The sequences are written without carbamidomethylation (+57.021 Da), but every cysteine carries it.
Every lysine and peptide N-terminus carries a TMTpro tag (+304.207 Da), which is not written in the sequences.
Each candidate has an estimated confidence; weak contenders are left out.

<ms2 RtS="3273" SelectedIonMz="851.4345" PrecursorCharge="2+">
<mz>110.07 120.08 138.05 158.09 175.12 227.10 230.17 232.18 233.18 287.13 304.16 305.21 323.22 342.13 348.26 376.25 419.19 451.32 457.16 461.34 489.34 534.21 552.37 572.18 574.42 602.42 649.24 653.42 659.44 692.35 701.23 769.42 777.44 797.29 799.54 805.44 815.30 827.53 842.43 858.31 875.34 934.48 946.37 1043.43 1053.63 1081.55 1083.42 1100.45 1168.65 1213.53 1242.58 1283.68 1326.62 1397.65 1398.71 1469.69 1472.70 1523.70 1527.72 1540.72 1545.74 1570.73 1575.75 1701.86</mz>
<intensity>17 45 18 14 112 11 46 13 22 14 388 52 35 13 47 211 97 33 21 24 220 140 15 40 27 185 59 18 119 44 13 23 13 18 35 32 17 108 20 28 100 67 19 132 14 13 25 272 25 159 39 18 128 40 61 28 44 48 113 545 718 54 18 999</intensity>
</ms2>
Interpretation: ALLGPAPEDDDER
P(correct): 0.99
Chemical formula: C66[13C]7H117N17[15N]2O27 | Precursor error: +0.2 ppm | Explained intensity: 65% | Backbone bonds with an ion: 11 of 12 | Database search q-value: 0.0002 | Measured neutral mass: 1700.854 Da
Peak assignments:
| m/z | ion |
|---|---|
| 158.09 | y(1)-NH3 |
| 175.12 | y(1) |
| 227.10 | internal PE |
| 287.13 | y(2)-NH3 |
| 304.16 | y(2) |
| 305.21 | cleaved tag |
| 342.13 | internal PED |
| 348.26 | a(1) |
| 376.25 | b(1) |
| 419.19 | y(3) |
| 457.16 | internal PEDD |
| 461.34 | a(2) |
| 489.34 | b(2) |
| 534.21 | y(4) |
| 572.18 | internal PEDDD |
| 574.42 | a(3) |
| 602.42 | b(3) |
| 649.24 | y(5) |
| 659.44 | b(4) |
| 701.23 | internal PEDDDE |
| 799.54 | a(6) |
| 827.53 | b(6) |
| 842.43 | p-H2O++ |
| 858.31 | y(7)-NH3 |
| 875.34 | y(7) |
| 946.37 | y(8) |
| 1043.43 | y(9) |
| 1053.63 | b(8) |
| 1083.42 | y(10)-NH3 |
| 1100.45 | y(10) |
| 1168.65 | b(9) |
| 1213.53 | y(11) |
| 1283.68 | b(10) |
| 1326.62 | y(12) |
| 1398.71 | b(11) |
| 1701.86 | p |

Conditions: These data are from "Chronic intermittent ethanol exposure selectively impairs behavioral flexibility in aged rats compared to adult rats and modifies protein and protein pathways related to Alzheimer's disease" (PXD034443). Material from Rattus norvegicus was analysed. Sample details: material: hippocampus; time: young adult (8 weeks old at start); tmt mix: ethanol gavage and water gavage rats; fraction: 17. Enzyme used for proteolysis: trypsin. Which instrument? Q Exactive HF.